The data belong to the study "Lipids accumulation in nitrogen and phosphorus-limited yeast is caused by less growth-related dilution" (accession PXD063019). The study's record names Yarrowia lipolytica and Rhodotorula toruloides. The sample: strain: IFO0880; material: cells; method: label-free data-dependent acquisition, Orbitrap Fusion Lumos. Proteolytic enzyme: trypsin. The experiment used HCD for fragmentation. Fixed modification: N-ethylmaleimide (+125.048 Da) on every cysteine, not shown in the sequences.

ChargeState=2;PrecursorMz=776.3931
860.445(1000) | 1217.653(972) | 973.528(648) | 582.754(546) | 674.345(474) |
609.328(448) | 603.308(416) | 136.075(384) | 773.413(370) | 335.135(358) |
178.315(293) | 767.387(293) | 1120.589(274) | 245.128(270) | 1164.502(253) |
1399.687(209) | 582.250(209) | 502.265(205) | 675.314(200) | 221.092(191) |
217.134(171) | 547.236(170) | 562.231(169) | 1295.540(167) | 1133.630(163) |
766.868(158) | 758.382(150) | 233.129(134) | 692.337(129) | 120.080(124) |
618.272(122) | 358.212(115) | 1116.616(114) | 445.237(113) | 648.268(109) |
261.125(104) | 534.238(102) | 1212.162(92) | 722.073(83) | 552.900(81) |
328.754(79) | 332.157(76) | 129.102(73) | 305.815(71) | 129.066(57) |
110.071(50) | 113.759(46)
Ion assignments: {"445.237": "y4", "502.265": "y5", "603.308": "y6", "674.345": "y7", "773.413": "y8", "860.445": "y9", "973.528": "y10", "1120.589": "y11", "1217.653": "y12", "609.328": "y12++", "221.092": "b2", "335.135": "b3", "692.337": "b6", "129.102": "y1-H2O", "562.231": "b5-NH3", "675.314": "b6-NH3", "767.387": "precursor-H2O++", "217.134": "PF-CO internal", "245.128": "PF internal", "358.212": "PFL internal", "120.080": "imm(F)", "136.075": "imm(Y)"}
Putative peptide: YGNPFLSVATGPNSK (0.99)
Calculated monoisotopic mass: 1550.7729 Da; Cleavages seen: 10 of 14; Stretches of unproven order: Y1-G2, P12-K15